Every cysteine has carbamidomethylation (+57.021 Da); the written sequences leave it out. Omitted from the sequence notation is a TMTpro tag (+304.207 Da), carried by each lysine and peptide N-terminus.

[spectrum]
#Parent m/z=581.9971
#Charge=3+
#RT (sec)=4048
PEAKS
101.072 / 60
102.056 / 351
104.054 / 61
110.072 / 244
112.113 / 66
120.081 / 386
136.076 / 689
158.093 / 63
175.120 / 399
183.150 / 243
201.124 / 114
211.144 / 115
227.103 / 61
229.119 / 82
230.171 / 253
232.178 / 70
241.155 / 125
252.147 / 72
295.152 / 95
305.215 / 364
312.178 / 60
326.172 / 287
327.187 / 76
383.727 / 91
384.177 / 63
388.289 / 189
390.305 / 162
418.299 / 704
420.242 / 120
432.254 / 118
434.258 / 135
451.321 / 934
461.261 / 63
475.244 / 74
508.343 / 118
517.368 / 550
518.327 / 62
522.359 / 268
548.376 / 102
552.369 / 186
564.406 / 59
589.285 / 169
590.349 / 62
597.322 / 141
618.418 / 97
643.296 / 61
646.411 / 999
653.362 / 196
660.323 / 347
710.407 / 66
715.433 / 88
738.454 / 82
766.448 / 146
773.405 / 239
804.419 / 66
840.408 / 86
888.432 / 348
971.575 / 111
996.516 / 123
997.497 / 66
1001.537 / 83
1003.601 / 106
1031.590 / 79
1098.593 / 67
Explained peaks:
646.411 b3
418.299 b1
136.076 imm(Y)
517.368 b2
175.120 y1
305.215 intact tag
102.056 imm(E)
888.432 y7
660.323 y5
326.172 VEP internal
110.072 imm(H)
183.150 PL-CO internal
773.405 y6
589.285 y4
390.305 a1
211.144 PL internal
201.124 VE-CO internal
971.575 b6
618.418 a3
295.152 y2-NH3
229.119 VE internal
475.244 y3
158.093 y1-NH3
643.296 y5-NH3
227.103 EP internal
312.178 y2
Assignment: LVEPLDIANYHR
Conf.: very high, 99%
Precursor mass error: +3.1 ppm | Cleavages seen: 10 of 11 | Measured neutral mass: 1742.969 Da

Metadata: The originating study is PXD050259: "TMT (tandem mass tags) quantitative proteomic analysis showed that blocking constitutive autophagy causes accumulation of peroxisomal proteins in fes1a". Sample source (organism): Arabidopsis thaliana. Conditions of this sample: material: seedlings; medium: MS solid medium. The peptides come from proteins digested with trypsin. How were the spectra acquired? On Q Exactive HF, using HCD.